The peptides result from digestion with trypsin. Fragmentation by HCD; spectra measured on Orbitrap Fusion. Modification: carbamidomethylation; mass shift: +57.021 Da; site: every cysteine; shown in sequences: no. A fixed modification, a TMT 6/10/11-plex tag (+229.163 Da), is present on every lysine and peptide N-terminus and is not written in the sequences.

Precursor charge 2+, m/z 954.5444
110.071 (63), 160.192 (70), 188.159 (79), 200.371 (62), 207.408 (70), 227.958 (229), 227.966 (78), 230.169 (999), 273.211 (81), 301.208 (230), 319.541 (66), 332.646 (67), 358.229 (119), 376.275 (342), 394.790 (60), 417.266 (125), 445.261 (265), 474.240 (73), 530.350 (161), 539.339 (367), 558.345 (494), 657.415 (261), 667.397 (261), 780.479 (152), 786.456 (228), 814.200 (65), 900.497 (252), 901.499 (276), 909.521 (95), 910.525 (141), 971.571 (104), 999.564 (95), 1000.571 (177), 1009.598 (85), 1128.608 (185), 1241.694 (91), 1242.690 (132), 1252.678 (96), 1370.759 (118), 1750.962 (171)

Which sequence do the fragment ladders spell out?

Precursor: m/z 954.5444; charge: 2+; neutral mass: 1907.074 Da.

From a start of water plus a proton (19.018), the y ions read from the C-terminal end:
y1 376.275: +357.257 = K(+229.16)
y2 539.339: +163.064 = Y
y3 667.397: +128.058 = Q
y4 780.479: +113.082 = L/I
y5 909.521: +129.042 = E
Final y -> MH+: 998.56 = a gap (residues unknown)

b-ion series, N-terminus onward, starting at 1.007 (a proton):
b1 301.208: +300.201 = A with the terminal +229.16
b2 358.229: +57.021 = G
b3 445.261: +87.032 = S
b4 558.345: +113.084 = L/I
b5 657.415: +99.070 = V
b6 786.456: +129.041 = E
b7 900.497: +114.041 = N
b8 999.564: +99.067 = V
b9 1128.608: +129.044 = E
b10 1241.694: +113.086 = L/I
End of the b ladder to MH+ - H2O: 648.38 = a gap (residues unknown)

Spectrum assigned to AGSLVENVEIQYK (calc. 1907.077 Da). The mass differences alone cannot distinguish L from I.

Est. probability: 0.99
Fragment assignments:
m/z 376.28: y1 +K
m/z 539.34: y2 +Y
m/z 667.40: y3 +Q
m/z 780.48: y4 +I
m/z 909.52: y5 +E
m/z 301.21: b1 +A
m/z 358.23: b2 +G
m/z 445.26: b3 +S
m/z 558.35: b4 +L
m/z 657.42: b5 +V
m/z 786.46: b6 +E
m/z 900.50: b7 +N
m/z 999.56: b8 +V
m/z 1128.61: b9 +E
m/z 1241.69: b10 +I
m/z 273.21: a1
m/z 417.27: a3
m/z 530.35: a4
m/z 971.57: a8
m/z 230.17: whole tag
m/z 901.50: b7 iso1
m/z 1242.69: b10 iso1